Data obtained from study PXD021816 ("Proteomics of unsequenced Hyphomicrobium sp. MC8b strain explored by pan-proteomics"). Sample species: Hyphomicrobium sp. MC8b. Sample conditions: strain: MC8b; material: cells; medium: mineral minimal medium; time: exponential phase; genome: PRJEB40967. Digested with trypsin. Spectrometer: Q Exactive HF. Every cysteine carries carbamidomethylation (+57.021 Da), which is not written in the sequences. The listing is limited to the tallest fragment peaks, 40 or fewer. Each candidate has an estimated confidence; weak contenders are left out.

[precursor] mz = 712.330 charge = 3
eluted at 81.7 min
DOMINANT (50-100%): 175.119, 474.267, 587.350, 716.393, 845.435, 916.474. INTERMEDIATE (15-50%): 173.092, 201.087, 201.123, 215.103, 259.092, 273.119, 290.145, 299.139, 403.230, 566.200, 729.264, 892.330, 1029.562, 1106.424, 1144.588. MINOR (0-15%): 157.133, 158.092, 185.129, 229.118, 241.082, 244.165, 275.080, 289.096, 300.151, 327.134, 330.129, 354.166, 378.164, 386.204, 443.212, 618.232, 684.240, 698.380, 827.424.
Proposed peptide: YYGGCQYVDIAEQ[+0.9840]LAIDR (confident, 99%)
Elemental formula: C94H139N23O32S; Intensity explained: 94%; Backbone bonds with an ion: 13 of 17; Neutral mass: 2133.968 Da
Identified fragments:
175.119,y1+
290.145,y2+
403.230,y3+
474.267,y4+
587.350,y5+
716.393,y6+
845.435,y7+
916.474,y8+
1029.562,y9+
1144.588,y10+
327.134,b2+
729.264,b6+
892.330,b7+
1106.424,b9+
158.092,y1-NH3+
273.119,y2-NH3+
386.204,y3-NH3+
698.380,y6-H2O+
827.424,y7-H2O+
299.139,a2+
157.133,internal IA-CO
173.092,internal AE-CO
185.129,internal IA
201.087,internal AE
201.123,internal DI-CO
215.103,internal VD
229.118,internal DI
241.082,internal EQ[+0.9840]-H2O
259.092,internal EQ[+0.9840]
275.080,internal GGC
289.096,internal CQ
330.129,internal AEQ[+0.9840]
378.164,internal YVD
443.212,internal IAEQ[+0.9840]